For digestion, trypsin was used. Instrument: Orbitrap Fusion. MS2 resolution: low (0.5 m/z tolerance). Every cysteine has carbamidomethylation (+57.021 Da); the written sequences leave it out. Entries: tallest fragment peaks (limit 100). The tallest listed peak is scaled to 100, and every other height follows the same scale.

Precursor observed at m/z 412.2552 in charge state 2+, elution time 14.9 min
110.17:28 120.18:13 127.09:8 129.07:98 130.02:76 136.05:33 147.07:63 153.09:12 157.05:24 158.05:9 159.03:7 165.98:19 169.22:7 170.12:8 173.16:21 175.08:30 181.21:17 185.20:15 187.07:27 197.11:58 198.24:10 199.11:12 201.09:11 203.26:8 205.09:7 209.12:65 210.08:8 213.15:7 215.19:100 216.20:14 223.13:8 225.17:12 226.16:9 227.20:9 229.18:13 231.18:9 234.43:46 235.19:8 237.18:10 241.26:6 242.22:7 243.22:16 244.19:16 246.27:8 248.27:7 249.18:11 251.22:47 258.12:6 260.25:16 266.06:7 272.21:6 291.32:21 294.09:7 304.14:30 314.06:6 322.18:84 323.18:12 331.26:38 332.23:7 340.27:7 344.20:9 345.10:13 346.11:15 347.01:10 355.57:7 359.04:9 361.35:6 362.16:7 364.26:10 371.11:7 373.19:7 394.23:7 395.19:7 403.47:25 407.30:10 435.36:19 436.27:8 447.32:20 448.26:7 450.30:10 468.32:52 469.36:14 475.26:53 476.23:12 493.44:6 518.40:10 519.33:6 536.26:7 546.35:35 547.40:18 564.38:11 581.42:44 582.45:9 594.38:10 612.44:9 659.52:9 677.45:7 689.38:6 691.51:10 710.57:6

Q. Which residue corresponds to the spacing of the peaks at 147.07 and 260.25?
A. Difference 113.18, in line with leucine or isoleucine (L/I) (residue mass 113.08).

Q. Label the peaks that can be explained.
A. 147.07 is y1 +K | 260.25 is y2 +I | 331.26 is y3 +A | 468.32 is y4 +H | 581.42 is y5 +I | 243.22 is b2 +EI | 493.44 is b4 +IH | 564.38 is b5 +A | 129.07 is y1-H2O | 242.22 is y2-H2O | 225.17 is b2-H2O | 475.26 is b4-H2O | 546.35 is b5-H2O | 215.19 is a2 | 403.47 is precursor-H2O 2+ | 110.17 is immonium H | 469.36 is y4 13C | 476.23 is b4-H2O 13C | 582.45 is y5 13C

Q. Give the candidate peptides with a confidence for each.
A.
1. EIIHAIK [confident, 98%]